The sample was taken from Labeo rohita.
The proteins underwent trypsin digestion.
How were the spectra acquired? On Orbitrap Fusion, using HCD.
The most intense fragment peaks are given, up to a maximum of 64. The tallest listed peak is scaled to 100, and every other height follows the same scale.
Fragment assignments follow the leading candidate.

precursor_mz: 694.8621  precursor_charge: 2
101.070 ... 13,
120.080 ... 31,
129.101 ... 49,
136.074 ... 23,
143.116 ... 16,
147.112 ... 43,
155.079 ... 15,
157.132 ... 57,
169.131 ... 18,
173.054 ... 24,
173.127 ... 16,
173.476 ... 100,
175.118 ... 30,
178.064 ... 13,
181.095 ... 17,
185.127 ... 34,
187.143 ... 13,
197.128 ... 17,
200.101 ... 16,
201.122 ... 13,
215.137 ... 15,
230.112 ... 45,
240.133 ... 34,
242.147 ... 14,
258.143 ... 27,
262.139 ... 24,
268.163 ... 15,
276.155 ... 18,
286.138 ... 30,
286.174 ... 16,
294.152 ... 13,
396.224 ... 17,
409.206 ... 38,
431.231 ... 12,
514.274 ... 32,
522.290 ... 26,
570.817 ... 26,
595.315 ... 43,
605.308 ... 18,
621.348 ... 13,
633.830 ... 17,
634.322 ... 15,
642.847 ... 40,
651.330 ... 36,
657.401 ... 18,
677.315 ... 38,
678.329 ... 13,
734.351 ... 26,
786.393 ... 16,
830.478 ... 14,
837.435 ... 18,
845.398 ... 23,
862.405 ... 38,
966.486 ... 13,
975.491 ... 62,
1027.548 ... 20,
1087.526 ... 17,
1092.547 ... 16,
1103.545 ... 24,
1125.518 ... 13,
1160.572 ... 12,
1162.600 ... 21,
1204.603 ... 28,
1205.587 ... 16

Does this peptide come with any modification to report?
No reportable modification.

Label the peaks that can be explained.
147.112 y1 +K | 276.155 y2 +E | 605.308 y5 +TLD | 734.351 y6 +E | 862.405 y7 +Q | 975.491 y8 +L | 1103.545 y9 +Q | 1204.603 y10 +T | 185.127 b2 +AL | 286.174 b3 +T | 129.101 y1-18 | 258.143 y2-18 | 268.163 b3-18 | 396.224 b4-18 | 157.132 a2 | 101.070 immonium Q

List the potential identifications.
  ALTQLQETLDEK (confidence 0.90)

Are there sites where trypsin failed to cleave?
No.